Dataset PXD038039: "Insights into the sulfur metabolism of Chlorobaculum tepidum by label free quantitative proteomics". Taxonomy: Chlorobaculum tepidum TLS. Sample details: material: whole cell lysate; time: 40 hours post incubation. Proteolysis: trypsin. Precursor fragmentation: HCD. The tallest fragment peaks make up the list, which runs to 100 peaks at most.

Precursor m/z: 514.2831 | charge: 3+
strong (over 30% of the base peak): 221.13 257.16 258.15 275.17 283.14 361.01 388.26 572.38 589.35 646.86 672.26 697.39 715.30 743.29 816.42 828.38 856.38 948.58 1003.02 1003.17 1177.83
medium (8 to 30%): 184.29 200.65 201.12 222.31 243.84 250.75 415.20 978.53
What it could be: none found
Measured neutral mass: 1539.827 Da